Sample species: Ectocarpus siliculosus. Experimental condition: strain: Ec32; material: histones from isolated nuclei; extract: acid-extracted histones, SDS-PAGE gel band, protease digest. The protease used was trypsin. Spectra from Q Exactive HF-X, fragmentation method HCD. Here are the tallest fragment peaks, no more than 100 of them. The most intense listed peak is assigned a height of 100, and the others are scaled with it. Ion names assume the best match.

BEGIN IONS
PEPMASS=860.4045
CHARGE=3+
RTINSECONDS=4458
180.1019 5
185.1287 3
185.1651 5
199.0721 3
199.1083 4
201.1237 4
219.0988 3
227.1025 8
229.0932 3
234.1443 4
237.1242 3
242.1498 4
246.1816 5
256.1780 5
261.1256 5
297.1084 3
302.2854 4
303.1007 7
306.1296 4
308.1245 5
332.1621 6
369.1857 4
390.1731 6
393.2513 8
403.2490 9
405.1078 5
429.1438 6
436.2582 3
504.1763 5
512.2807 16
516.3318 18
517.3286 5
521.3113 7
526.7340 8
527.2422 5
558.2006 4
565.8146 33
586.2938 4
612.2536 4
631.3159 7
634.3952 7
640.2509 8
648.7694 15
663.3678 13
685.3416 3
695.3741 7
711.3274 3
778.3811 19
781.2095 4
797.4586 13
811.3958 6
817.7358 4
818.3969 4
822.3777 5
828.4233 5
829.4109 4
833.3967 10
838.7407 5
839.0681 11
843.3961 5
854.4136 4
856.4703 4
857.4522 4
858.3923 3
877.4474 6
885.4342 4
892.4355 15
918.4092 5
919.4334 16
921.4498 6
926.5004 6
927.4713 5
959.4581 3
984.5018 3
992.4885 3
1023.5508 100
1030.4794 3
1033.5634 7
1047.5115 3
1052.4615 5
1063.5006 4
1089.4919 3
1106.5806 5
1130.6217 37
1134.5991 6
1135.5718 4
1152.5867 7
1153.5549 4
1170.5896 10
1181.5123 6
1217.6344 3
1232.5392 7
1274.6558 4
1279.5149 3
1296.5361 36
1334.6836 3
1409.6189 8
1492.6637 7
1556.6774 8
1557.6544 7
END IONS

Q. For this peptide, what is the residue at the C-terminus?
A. Lysine (K)

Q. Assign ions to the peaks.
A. {"246.1816": "y2 +VK", "393.2513": "y3 +F", "521.3113": "y4 +Q", "634.3952": "y5 +L", "797.4586": "y6 +Y", "926.5004": "y7 +E", "1023.5508": "y8 +P", "512.2807": "y8²⁺", "1170.5896": "y9 +M[Oxidation]", "256.1780": "b2 +RV", "403.2490": "b3 +F", "516.3318": "b4 +I", "663.3678": "b5 +M[Oxidation]", "892.4355": "b7 +DN", "1052.4615": "b8 +C[Carbamidomethyl]", "526.7340": "b8²⁺", "1181.5123": "b9 +E", "1296.5361": "b10 +D", "648.7694": "b10²⁺", "1409.6189": "b11 +L", "1556.6774": "b12 +M[Oxidation]", "1152.5867": "y9-H2O", "1153.5549": "y9-NH3", "1232.5392": "b10-CH4SO", "1279.5149": "b10-NH3", "1492.6637": "b12-CH4SO", "839.0681": "precursor-CH4SO³⁺", "854.4136": "precursor-H2O³⁺", "199.1083": "int. PE-CO", "227.1025": "int. PE", "242.1498": "int. LQ", "261.1256": "int. IM[Oxidation]", "405.1078": "int. C[Carbamidomethyl]ED", "778.3811": "int. PEYLQF"}

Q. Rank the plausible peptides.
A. RVFIM[Oxidation]DNC[Carbamidomethyl]EDLM[Oxidation]PEYLQFVK
Confidence in the match: secure, 99%

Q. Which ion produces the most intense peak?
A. m/z 1023.5508 = y8; the last 8 residues (PEYLQFVK), charge 1+.